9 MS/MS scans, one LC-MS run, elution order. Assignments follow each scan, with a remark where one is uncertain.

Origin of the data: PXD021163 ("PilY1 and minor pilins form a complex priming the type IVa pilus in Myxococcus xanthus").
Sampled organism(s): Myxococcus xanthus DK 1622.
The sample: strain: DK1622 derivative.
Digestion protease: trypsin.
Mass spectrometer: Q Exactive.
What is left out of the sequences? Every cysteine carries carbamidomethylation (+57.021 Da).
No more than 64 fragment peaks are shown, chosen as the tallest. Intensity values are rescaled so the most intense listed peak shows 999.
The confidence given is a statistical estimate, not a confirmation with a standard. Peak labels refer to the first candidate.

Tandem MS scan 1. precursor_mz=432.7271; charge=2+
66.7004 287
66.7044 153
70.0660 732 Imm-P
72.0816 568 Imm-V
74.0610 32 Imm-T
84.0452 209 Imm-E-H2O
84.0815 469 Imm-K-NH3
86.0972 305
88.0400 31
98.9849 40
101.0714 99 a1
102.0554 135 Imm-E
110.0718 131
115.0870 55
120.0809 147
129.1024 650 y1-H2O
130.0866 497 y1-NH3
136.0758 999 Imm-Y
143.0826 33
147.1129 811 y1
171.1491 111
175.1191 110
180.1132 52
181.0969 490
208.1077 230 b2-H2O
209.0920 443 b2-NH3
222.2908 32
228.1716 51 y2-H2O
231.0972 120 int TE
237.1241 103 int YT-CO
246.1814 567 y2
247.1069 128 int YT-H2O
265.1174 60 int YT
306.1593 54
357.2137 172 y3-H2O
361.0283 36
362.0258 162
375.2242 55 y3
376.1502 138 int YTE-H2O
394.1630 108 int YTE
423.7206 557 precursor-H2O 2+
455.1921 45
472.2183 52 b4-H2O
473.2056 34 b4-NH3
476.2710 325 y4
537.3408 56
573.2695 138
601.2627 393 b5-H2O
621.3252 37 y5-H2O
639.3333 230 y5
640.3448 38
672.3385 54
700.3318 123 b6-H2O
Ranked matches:
  QPYTEVK (confidence 0.90)
Mods: none

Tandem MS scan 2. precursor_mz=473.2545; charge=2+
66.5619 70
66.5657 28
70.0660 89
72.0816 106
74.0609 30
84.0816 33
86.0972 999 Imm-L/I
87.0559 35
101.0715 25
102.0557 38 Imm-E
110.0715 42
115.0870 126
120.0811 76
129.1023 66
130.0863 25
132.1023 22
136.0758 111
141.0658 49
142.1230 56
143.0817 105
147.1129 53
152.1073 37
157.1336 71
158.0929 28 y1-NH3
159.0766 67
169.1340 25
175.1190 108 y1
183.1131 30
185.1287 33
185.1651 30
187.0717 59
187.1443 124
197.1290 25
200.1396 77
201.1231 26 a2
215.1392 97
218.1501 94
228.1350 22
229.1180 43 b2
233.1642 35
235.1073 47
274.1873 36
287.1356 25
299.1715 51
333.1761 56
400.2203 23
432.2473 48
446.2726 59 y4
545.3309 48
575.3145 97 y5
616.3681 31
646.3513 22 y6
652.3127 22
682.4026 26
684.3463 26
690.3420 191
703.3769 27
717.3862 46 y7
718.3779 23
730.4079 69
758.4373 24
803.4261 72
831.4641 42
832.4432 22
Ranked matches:
  DLAAELASR (confidence 0.70)
  ALDAELSAR (confidence 0.20)
Likely interfering peptide: LTNALVDAK (2+, m/z 472.78): y1 = 147.1129 | b2 = 215.1392 | y2 = 218.1501 | y3 = 333.1761 | b4 = 400.2203 | y4 = 432.2473 | y5 = 545.3309 | y6 = 616.3681 | y7 = 730.4079

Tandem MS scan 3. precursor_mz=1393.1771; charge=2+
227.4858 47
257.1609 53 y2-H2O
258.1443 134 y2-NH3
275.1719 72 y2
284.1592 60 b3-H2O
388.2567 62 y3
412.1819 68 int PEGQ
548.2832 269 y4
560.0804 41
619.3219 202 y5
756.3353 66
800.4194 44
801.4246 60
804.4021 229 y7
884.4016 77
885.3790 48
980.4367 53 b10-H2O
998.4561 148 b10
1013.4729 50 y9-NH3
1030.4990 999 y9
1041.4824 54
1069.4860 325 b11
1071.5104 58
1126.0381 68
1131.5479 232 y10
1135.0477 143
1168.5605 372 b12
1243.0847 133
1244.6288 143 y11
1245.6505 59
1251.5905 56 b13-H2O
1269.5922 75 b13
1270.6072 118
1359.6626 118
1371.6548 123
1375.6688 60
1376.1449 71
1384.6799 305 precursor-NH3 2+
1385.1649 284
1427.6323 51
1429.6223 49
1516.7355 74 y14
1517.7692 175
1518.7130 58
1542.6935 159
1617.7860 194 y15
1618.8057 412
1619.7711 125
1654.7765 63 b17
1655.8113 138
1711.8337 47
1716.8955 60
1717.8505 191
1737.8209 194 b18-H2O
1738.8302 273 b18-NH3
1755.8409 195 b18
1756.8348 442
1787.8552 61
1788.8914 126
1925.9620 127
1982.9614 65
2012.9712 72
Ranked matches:
  TTVTEQGGSHAVTGTNLTPEGQACIQK (confidence 0.50)
  TTVTDQGASHAVTGTNLTPEGQACIQK (confidence 0.35)

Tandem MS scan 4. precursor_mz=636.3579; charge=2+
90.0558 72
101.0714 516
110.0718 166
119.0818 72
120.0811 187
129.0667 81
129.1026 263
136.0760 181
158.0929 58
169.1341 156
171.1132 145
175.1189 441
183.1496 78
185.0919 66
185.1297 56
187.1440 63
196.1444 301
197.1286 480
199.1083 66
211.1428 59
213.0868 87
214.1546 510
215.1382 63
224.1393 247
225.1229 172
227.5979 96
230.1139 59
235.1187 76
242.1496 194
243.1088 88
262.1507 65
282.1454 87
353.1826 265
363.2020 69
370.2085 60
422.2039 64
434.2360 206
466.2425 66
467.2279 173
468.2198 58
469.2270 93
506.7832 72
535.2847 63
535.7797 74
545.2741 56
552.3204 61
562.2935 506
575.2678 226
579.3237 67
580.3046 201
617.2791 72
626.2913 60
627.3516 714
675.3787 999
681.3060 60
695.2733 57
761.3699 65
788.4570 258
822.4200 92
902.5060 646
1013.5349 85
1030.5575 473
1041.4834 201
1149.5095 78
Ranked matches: none found

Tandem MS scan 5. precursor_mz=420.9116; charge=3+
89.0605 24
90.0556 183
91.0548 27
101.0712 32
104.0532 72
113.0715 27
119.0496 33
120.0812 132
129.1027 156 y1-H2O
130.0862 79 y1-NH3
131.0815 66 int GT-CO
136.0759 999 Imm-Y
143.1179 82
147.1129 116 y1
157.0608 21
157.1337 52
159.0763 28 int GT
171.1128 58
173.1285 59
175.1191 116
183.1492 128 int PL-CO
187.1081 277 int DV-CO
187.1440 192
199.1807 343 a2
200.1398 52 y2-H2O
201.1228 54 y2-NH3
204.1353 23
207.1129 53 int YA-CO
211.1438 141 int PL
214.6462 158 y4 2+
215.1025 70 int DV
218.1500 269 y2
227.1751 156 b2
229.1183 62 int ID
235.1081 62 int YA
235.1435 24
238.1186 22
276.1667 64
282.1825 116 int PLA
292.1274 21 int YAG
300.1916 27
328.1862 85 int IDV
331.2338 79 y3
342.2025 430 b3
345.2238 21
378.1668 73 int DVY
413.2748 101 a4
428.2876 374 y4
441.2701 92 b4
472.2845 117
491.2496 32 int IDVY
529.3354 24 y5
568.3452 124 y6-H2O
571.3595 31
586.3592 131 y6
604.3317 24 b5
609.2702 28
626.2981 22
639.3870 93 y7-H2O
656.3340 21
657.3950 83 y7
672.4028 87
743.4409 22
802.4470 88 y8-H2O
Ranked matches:
  IIDVYAGTPLAK (confidence 0.90)
Mods: none

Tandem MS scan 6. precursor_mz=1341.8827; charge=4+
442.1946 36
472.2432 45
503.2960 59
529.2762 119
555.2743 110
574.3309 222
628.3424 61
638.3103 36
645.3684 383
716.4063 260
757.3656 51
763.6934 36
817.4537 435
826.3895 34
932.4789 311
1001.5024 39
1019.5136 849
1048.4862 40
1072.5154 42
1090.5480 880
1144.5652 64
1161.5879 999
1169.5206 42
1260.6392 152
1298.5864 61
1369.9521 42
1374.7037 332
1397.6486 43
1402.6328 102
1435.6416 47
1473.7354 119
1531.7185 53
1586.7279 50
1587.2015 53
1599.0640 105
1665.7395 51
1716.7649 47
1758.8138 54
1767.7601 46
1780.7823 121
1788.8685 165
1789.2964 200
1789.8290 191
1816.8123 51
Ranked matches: no peptide assigned

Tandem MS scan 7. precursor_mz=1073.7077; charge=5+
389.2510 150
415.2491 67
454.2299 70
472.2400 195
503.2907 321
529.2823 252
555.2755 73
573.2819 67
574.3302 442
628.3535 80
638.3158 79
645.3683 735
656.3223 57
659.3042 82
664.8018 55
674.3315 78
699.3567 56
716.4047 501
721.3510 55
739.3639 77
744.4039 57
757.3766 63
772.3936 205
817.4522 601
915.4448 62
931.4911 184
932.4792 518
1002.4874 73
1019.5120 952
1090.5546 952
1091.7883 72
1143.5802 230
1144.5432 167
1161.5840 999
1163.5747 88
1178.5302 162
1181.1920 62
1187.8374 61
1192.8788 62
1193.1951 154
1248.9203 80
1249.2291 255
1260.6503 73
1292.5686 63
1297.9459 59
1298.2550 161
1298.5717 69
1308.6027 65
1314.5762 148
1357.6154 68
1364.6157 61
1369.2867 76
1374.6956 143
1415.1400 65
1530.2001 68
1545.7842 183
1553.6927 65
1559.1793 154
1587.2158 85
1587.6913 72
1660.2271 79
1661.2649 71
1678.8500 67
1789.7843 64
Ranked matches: no confident match

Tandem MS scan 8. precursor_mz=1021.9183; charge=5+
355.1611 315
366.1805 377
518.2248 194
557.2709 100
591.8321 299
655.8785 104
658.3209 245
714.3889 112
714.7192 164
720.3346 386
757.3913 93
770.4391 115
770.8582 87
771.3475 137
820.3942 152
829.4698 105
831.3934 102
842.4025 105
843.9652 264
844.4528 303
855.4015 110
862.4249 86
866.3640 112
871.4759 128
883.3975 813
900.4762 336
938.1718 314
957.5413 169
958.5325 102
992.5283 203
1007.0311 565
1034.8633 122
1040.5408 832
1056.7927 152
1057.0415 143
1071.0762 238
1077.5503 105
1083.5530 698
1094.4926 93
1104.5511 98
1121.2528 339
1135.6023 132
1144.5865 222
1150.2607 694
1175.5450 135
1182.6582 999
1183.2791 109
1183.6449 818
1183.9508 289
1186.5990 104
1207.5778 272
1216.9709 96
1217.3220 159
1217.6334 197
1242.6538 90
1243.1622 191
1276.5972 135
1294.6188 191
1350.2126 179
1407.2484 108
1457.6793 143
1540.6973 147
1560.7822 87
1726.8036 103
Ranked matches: no reliable match

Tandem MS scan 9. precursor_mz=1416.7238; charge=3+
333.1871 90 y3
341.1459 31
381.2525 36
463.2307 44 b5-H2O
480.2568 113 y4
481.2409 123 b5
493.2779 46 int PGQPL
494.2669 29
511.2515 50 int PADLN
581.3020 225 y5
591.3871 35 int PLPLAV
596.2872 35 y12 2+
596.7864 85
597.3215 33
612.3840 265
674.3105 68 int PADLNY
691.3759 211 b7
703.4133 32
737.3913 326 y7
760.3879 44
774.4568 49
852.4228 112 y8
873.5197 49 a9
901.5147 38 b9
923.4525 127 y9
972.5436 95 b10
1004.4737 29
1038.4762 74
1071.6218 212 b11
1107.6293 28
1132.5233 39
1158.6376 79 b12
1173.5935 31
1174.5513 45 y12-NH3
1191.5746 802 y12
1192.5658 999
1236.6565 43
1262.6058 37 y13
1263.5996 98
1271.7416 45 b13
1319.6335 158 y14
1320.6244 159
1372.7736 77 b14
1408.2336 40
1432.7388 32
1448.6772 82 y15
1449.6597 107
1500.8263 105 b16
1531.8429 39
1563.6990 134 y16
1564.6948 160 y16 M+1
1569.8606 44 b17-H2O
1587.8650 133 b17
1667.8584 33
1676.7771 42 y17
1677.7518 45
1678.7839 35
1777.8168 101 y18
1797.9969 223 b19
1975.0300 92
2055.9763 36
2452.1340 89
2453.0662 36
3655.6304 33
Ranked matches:
  PTPGQPLPLAVSITGASPLPADLNYTLDEGAPGNADGVTFTGR (confidence 0.90)
Mods: none